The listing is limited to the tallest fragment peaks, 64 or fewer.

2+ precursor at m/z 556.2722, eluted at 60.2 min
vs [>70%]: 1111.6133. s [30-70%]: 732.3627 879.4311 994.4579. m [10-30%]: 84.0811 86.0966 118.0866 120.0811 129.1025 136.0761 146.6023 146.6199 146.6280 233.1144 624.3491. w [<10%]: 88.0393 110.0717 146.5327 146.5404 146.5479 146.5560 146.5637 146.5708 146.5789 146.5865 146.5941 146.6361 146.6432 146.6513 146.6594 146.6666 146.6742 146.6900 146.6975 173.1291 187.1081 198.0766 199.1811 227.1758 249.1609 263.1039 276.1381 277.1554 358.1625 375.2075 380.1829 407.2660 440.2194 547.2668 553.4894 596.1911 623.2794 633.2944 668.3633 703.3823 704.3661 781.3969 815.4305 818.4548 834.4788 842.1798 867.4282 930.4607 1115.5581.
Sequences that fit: {"KM(+15.99)VEEVFDV": "99%"}
Formula: C49H78N10O17S | Error: +2.8 ppm | Explained intensity: 41% | From protein: General transcription factor II-I repeat domain-containing protein 1 (GTF2IRD1, Q9UHL9) | Location: 130-138 | Neutral mass: 1110.530 Da | Residues the ladder does not order: K1-M2
Fragment annotation:
84.0811 K-NH3 immonium
88.0393 D immonium
118.0866 y1+
120.0811 F immonium
233.1144 y2+
276.1381 b2+
358.1625 int. VEE
375.2075 b3+
380.1829 y3+
440.2194 b7++
547.2668 prec-H2O++
633.2944 b5+
668.3633 b6-CH4SO+
704.3661 a6+
732.3627 b6+
815.4305 b7-CH4SO+
879.4311 b7+
930.4607 b8-CH4SO+
994.4579 b8+

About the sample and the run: Origin (species): Homo sapiens. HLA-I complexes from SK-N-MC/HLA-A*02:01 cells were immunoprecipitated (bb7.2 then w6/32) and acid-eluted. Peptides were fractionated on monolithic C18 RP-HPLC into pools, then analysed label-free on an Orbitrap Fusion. Sample details: run type: fraction series; strain: SK-N-MC expressing HLA-A*02:01; material: cells; health: Ewing sarcoma; treatment: untreated; extract: HLA class I peptides (bb7.2 immunoprecipitation); fraction: 4. Undigested sample; no protease applied. Measured on Orbitrap Fusion.